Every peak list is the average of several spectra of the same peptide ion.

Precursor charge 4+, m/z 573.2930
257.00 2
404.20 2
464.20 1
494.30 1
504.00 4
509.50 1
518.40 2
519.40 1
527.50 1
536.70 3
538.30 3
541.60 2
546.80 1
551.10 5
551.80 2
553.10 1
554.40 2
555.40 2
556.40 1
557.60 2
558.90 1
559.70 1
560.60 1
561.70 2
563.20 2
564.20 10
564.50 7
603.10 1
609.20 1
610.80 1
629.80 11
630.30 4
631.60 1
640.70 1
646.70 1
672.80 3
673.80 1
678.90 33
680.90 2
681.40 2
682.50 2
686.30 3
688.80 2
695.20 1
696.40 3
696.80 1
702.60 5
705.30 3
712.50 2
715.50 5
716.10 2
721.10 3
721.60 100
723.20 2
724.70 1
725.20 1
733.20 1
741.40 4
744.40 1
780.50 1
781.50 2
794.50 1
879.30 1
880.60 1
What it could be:
* GAGAFGYFEVTHDITKYSKAK (prob. 98%)
Bond coverage: 3 of 20 | Protein: Catalase (CAT, P04040) | Location: 78-98 | Order not fixed by the main ion series: G1-A2, G3-A4, G6-K21
Annotation: [(629.80, "y_16³⁺"), (678.90, "y_17³⁺"), (721.60, "y_19³⁺")]

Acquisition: Source species: Homo sapiens. Dissociation method: CID. Expect fragment mass errors of up to 0.5 m/z.